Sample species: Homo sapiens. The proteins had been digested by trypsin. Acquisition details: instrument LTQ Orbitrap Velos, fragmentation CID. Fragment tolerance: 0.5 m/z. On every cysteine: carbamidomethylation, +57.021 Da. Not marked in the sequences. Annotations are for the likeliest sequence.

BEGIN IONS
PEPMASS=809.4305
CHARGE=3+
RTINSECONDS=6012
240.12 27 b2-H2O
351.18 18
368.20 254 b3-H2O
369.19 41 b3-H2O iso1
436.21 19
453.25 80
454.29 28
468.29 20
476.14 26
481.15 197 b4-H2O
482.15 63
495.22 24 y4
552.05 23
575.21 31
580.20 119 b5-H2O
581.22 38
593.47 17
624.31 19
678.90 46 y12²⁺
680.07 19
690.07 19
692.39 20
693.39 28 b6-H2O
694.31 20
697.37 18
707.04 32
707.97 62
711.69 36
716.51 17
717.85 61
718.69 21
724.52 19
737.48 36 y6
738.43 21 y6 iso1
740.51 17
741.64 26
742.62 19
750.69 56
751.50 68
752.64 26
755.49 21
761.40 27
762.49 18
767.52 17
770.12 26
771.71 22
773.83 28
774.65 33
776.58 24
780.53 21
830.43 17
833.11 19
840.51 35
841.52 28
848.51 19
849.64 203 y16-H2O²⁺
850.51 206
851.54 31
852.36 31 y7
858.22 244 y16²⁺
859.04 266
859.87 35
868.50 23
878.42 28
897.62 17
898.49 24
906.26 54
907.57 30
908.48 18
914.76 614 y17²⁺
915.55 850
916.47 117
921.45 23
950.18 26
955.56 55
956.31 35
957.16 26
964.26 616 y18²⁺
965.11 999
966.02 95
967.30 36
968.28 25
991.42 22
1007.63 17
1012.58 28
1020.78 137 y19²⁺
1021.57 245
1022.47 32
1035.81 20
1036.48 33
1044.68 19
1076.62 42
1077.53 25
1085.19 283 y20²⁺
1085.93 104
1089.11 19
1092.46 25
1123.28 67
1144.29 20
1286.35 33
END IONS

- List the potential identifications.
  EQQIVIQSSGGLSK(+4.03)DDIENMVK(+4.03), almost certain

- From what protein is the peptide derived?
  Stress-70 protein, mitochondrial (HSPA9, P38646), residues 542 to 563.

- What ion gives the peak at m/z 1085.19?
  The annotation at m/z 1085.19 is y20²⁺, which stands for the last 20 residues (QIVIQSSGGLSKDDIENMVK), charge 2+.